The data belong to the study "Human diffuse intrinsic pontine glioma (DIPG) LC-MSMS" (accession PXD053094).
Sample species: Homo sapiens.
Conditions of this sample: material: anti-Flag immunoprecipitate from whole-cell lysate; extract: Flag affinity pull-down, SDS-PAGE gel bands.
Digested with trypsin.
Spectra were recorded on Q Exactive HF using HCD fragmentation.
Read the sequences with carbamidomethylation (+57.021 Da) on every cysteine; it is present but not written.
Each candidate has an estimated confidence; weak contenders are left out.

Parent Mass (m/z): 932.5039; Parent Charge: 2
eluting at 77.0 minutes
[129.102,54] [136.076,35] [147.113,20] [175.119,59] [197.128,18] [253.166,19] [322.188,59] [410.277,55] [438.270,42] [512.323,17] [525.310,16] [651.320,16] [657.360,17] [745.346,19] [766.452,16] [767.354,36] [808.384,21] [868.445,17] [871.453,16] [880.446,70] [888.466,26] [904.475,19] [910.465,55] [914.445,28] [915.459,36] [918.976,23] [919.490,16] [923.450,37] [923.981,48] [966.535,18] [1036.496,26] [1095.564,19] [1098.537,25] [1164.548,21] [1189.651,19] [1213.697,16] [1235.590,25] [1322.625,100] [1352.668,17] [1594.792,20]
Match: LRLEQEEAELLTYTR (very likely)
PTMs: none; Precursor mass error: +10.4 ppm; Bonds covered: 6 of 14; Measured neutral mass: 1862.993 Da; Order not fixed by the main ion series: L1-R2, L3-E4, Q5-E6, A8-E9, L10-T14
Peak labels: 136.076 = Imm-Y, 175.119 = y1+, 253.166 = b2-NH3+, 512.323 = b4+, 766.452 = y6+, 880.446 = b7-H2O+, 923.981 = precursor-NH3++, 966.535 = y8+, 1095.564 = y9+, 1098.537 = b9+, 1352.668 = y11+, 1594.792 = y13+